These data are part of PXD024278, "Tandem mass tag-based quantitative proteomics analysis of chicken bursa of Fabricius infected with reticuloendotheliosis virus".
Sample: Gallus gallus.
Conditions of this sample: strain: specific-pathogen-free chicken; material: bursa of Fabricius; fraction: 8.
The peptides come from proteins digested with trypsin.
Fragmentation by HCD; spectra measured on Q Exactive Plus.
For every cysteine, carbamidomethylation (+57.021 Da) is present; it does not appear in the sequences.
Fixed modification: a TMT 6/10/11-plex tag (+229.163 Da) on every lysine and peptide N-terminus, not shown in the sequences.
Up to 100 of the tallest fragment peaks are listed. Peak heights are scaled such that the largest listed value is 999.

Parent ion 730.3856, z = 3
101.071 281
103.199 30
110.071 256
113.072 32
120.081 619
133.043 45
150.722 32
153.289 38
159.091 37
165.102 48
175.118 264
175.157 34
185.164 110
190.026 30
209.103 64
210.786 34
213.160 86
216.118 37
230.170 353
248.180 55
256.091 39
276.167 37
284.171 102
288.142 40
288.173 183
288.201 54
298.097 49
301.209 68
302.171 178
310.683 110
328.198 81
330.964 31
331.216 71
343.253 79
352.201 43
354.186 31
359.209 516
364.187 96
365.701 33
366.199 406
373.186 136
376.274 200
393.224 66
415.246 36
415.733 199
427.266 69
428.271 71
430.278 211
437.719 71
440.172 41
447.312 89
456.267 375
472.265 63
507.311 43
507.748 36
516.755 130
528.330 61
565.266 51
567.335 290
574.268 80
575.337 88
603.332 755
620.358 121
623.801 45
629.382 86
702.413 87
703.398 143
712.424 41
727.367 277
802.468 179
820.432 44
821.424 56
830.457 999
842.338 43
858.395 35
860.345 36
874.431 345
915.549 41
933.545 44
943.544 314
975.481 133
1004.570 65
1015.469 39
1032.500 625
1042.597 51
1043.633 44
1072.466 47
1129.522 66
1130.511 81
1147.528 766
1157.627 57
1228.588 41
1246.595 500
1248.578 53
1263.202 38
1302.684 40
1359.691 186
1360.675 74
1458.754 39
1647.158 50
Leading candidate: EPFQVLVDGTFCHAALR [0.99]
Theoretical neutral mass: 2188.1302 Da
Error: +2.2 ppm
Explained intensity: 73%
Bonds covered: 15 of 16
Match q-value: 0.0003
What each peak is: 101.07 Imm-Q, 110.07 Imm-H, 120.08 Imm-F, 133.04 Imm-C(cam), 175.12 y1, 185.16 int VL-CO, 209.10 int HA, 213.16 int VL, 230.17 whole tag, 284.17 y5^2, 288.20 y2, 298.10 int CH, 331.22 a1, 359.21 b1, 364.19 y6^2, 373.19 int PFQ, 393.22 int HAAL, 428.27 a2, 430.28 y4, 437.72 y7^2, 440.17 int CHAA, 456.27 b2, 507.75 y9-H2O^2, 516.76 y9^2, 565.27 y10-H2O^2, 567.34 y5, 574.27 y10^2, 575.34 a3, 603.33 b3, 623.80 y11^2, 727.37 y6, 802.47 a5, 830.46 b5, 874.43 y7, 915.55 a6, 943.54 b6, 975.48 y8, 1015.47 y9-NH3, 1032.50 y9, 1129.52 y10-H2O, 1130.51 y10-NH3, 1147.53 y10, 1157.63 b8, 1228.59 y11-H2O, 1246.60 y11, 1359.69 y12, 1458.75 y13